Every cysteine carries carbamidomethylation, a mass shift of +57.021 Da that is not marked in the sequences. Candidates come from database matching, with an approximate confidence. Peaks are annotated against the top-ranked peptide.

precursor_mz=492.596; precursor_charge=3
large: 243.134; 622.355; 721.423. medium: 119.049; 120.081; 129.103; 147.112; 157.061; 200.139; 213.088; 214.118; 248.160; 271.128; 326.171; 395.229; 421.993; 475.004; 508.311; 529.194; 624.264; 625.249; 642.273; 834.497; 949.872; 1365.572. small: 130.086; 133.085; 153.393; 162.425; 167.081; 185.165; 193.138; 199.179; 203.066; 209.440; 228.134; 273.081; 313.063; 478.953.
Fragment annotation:
120.081  Imm-F
129.103  y1-H2O
130.086  y1-NH3
147.112  y1
200.139  int. NI-CO
203.066  b2
213.088  int. PD
214.118  int. VN
228.134  int. NI
248.160  y2
326.171  int. PDL
395.229  y3
508.311  y4
529.194  b5
622.355  y5
624.264  b6-H2O
625.249  b6-NH3
642.273  b6
721.423  y6
Ranking:
#1 SDNPDLLVNIFTK (0.99)
Formula: C66H106N16O22 | Bond coverage: 9 of 12 | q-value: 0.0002 | Neutral mass: 1474.766 Da

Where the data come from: The sample was prepared from Flavobacterium johnsoniae. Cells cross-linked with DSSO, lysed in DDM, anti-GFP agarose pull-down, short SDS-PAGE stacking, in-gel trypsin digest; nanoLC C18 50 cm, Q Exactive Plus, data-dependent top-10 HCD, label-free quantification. Proteins were subjected to digestion with trypsin. The experiment used Q Exactive Plus as its mass spectrometer. Peaks come from MaxQuant's processed lists, in which most multiply charged fragments are given as 1+.